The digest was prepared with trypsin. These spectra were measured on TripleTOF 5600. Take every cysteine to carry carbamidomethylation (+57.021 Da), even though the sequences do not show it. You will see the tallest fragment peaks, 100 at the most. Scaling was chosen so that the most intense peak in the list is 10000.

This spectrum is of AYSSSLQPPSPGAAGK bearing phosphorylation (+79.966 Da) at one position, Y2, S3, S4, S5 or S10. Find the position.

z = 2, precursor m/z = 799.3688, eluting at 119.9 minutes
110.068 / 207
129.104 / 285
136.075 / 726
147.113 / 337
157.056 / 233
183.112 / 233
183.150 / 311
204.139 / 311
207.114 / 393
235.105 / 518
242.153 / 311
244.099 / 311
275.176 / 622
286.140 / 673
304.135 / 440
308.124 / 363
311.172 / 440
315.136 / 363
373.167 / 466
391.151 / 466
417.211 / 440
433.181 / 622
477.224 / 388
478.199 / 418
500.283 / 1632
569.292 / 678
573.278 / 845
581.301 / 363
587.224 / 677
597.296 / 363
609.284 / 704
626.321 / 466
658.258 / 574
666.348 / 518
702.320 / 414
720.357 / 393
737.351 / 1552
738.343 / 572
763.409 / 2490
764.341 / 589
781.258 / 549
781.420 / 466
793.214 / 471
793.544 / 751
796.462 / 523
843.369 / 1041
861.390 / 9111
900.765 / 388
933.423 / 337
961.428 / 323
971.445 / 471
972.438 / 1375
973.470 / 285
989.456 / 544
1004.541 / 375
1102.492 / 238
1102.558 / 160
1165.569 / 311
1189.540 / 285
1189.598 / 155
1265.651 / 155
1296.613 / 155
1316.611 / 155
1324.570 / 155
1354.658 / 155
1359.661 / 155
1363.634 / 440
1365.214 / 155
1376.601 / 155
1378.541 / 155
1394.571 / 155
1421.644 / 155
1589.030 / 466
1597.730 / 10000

site: S10 | peptide: AYSSSLQPPS[Phospho]PGAAGK. b6 at 609.284, b7 at 737.351 and y9 at 861.390 can be explained by S10 but not by S5. The modification must be on S10, not on S4, to fit b6 at 609.284, b7 at 737.351 and y9 at 861.390. Fits S10, not S3: b6 at 609.284, b7 at 737.351 and y9 at 861.390.

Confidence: 99%
Ions assigned:
1597.730	parent
861.390	y9
763.409	y9-98
500.283	y6
737.351	b7
972.438	y10-17
843.369	y9-18
136.075	immonium Y
609.284	b6
587.224	internal-PPS[Phospho]PGA
275.176	y3
764.341	y8
989.456	y10
235.105	b2
666.348	y8-98
971.445	y10-18
304.135	b3-18
1363.634	y14
478.199	b5-18
207.114	a2
1004.541	y11-98
147.113	y1
129.104	y1-18
1189.540	y12
1265.651	y14-98
1296.613	b14-98
1376.601	b14-18
1394.571	b14